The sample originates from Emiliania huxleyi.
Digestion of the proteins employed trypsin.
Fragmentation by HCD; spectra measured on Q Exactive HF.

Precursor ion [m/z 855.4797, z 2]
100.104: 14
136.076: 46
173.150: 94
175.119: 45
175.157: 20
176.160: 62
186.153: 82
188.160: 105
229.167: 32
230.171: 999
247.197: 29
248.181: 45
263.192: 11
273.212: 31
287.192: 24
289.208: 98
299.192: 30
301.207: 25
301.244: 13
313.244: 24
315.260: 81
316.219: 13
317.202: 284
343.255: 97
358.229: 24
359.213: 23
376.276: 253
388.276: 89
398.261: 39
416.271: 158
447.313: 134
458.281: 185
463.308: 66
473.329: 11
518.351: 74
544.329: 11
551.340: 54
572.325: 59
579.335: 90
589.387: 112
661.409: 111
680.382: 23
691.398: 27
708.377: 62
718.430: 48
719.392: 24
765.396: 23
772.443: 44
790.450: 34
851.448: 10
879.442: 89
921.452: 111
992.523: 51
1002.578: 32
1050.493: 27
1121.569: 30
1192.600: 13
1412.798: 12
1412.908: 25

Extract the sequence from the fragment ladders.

The precursor m/z of 855.4797 at charge 2+ translates to a neutral mass of 1708.945 Da.

y series read C-terminus first; origin at water plus a proton (19.018):
y1 376.276: +357.258 = K(+229.16)
y2 447.313: +71.037 = A
y3 518.351: +71.038 = A
y4 589.387: +71.036 = A
y5 718.430: +129.043 = E
y 1002.578: +284.148 = a gap that may be Q + R (this step gives no order)
Delta mass, final y ion to intact peptide (MH+): 707.37 = a gap (residues unknown)

The b ions, taken from the N-terminus, build up from a proton (1.007):
b1 317.202: +316.195 = S with the terminal +229.16
b2 416.271: +99.069 = V
b3 579.335: +163.064 = Y
b4 708.377: +129.042 = E
b5 765.396: +57.019 = G
b6 879.442: +114.046 = N
b7 992.523: +113.081 = L/I
b8 1121.569: +129.046 = E
b9 1192.600: +71.031 = A
The last b ion falls 499.34 short of MH+ minus water, which corresponds to a gap (residues unknown)

Peptide: [TMT6plex]-SVYEGNLEAAAK[TMT6plex] | calculated mass: 1708.940 Da. Caveat: nothing in these steps tells L from I.

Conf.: very strong
Interpreted peaks:
230.171 tag ion
317.202 b1
376.276 y1
416.271 b2
447.313 y2
589.387 y4
289.208 a1
579.335 b3
388.276 a2
879.442 b6
518.351 y3
708.377 b4
551.340 a3
992.523 b7
718.430 y5
136.076 immonium Y
398.261 b2-H2O
1002.578 y8
1121.569 b8
765.396 b5
680.382 a4
1192.600 b9
851.448 a6